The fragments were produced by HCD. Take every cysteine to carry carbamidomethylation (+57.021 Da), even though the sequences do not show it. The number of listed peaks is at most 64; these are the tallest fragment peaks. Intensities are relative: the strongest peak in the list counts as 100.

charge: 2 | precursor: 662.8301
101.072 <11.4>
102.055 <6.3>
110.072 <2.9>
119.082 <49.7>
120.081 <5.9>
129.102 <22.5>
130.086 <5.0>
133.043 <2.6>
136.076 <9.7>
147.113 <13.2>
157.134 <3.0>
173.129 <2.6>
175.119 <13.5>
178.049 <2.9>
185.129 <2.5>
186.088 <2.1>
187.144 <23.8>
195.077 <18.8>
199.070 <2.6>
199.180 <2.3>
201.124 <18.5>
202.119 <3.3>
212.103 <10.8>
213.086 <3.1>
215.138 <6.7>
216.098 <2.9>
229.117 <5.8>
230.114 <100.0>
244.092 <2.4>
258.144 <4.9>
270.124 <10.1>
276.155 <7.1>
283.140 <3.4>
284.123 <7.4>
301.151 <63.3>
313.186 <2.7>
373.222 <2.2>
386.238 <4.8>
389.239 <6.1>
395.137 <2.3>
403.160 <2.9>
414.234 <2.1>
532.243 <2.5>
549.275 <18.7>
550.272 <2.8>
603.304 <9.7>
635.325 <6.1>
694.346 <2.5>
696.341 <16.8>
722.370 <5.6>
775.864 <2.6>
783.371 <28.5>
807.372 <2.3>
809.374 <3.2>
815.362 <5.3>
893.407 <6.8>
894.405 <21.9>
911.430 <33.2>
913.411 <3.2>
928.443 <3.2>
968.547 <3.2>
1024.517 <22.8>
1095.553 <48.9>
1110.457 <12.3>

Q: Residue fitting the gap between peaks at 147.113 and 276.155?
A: Gap 129.042: glutamate (E), residue mass 129.043.

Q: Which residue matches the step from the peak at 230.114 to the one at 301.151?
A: The peaks are 71.037 apart, matching alanine (A) with residue mass 71.037.

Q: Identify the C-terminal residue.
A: K, lysine.

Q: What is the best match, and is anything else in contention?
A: TQAIQSFCLEK - 99%

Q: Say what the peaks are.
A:
101.07 imm Q
102.06 imm E
120.08 imm F
129.10 y1-H2O
130.09 y1-NH3
133.04 imm C(cam)
147.11 y1
157.13 int(AI-CO)
185.13 int(AI)
202.12 a2
212.10 b2-H2O
213.09 b2-NH3
216.10 int(QS)
230.11 b2
258.14 y2-H2O
276.16 y2
283.14 b3-H2O
284.12 b3-NH3
301.15 b3
313.19 int(QAI)
386.24 a4
389.24 y3
395.14 int(SFC)
414.23 b4
532.24 y4-NH3
549.28 y4
603.30 y10-H2O^2+
696.34 y5
783.37 y6
894.41 y7-NH3
911.43 y7
1024.52 y8
1095.55 y9

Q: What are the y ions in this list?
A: y1, y2, y3, y4, y5, y6, y7, y8 and y9.

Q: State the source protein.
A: Double-strand break repair protein MRE11 (MRE11, P49959), residues 329 to 339.

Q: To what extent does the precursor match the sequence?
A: Theoretical m/z 662.8319; mass error -2.7 ppm.